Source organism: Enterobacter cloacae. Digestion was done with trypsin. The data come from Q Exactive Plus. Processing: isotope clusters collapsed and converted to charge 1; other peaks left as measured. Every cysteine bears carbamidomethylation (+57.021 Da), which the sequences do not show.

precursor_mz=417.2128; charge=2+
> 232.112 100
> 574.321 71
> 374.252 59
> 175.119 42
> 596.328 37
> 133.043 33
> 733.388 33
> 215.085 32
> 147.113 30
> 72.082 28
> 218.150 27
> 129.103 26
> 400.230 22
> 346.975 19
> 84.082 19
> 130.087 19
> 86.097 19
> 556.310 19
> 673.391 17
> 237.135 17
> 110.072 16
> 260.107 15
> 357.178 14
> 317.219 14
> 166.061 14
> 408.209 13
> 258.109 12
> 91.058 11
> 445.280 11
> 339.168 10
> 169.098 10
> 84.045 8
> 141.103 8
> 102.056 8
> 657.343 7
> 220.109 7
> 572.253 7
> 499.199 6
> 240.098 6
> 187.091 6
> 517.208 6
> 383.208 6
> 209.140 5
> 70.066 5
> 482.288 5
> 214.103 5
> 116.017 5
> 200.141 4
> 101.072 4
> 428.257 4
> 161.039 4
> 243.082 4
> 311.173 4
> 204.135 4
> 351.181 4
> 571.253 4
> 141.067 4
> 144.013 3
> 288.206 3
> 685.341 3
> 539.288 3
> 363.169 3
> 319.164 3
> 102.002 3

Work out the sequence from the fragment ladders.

Precursor neutral mass is 832.411 Da (m/z 417.2128, charge state 2+).

Here is the y series, read from the C-terminus and starting from water plus a proton (19.018):
y1 147.113: +128.095 = K
y2 218.150: +71.037 = A
y3 317.219: +99.069 = V
y4 445.280: +128.061 = Q
y5 574.321: +129.041 = E
y6 673.391: +99.070 = V
The gap from the last y ion to the whole peptide (MH+) is 160.03, which corresponds to C(+57.02)

b ladder, starting at 1.007 for a proton, read from the N-terminus:
b2 260.107: +259.100 = maybe C(+57.02) + V, or M + Q; order not shown
b4 517.208: +257.101 = maybe A + W, or C(+57.02) + P, or E + Q; order not shown
Step from the last b ion to MH+ less water: 298.20 = an unread stretch

matched_peptide = CVEQVAK; calculated_mass = 832.411 Da.

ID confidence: high
Ion assignments: 147.113: y1, 218.150: y2, 317.219: y3, 445.280: y4, 574.321: y5, 673.391: y6, 260.107: b2, 517.208: b4, 129.103: y1-H2O, 130.087: y1-NH3, 200.141: y2-H2O, 556.310: y5-H2O, 499.199: b4-H2O, 133.043: a1, 232.112: a2, 408.209: precursor-H2O^2+, 240.098: internal EQ-H2O, 258.109: internal EQ, 339.168: internal VEQ-H2O, 357.178: internal VEQ, 72.082: immonium V, 84.045: immonium E-H2O, 84.082: immonium K-NH3, 101.072: immonium Q, 102.056: immonium E